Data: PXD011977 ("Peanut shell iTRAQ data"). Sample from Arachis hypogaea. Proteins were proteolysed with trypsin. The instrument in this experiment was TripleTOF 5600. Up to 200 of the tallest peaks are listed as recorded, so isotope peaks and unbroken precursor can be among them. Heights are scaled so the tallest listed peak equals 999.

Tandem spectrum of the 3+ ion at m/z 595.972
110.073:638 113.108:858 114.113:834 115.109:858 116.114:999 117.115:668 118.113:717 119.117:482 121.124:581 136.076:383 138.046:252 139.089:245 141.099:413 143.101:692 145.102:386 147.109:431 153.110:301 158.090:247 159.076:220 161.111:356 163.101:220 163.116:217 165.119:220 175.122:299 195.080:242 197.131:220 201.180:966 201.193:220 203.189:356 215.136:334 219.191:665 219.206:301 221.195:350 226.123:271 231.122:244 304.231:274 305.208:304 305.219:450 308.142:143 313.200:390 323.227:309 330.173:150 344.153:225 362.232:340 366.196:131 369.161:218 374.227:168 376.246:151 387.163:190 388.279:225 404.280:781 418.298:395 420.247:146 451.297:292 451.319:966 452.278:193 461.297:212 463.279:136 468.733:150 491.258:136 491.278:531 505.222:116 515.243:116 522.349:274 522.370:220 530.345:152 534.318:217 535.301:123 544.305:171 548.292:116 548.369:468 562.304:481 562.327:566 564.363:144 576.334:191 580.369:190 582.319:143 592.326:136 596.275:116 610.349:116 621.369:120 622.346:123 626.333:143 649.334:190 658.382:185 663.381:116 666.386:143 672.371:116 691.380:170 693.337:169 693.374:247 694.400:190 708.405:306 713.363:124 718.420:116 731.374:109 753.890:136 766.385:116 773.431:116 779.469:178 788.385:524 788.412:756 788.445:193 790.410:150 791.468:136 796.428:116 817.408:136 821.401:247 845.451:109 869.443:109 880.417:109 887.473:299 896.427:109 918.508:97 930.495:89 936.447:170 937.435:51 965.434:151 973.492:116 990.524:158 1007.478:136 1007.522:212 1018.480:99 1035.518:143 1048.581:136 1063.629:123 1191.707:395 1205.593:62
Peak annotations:
451.319 → y1 +K(itraq8)
522.349 → y2 +A
779.469 → y5 +ADA
362.232 → b1 +(itraq8)-G
491.278 → b2 +E
562.304 → b3 +A
821.401 → b5 +MQ
936.447 → b6 +D
1007.478 → b7 +A
691.380 → y4-NH3
544.305 → b3-H2O
463.279 → a2
534.318 → a3
113.108 → reporter
114.113 → reporter
115.109 → reporter
116.114 → reporter
117.115 → reporter
118.113 → reporter
119.117 → reporter
Ranking:
  (itraq8)-GEAMQDAADAAK(itraq8) [highly likely, 90%]
PTMs: an iTRAQ 8-plex tag on the N-terminus and an iTRAQ 8-plex tag on K12
Formula: C60[13C]14H124N20[15N]2O26S
Monoisotopic mass: 1784.9188 Da
Matched intensity: 27%
Cleavages seen: 8 of 11
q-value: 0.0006
Precursor neutral mass: 1784.894 Da
Residues the ladder does not order: M4-Q5, A8-A10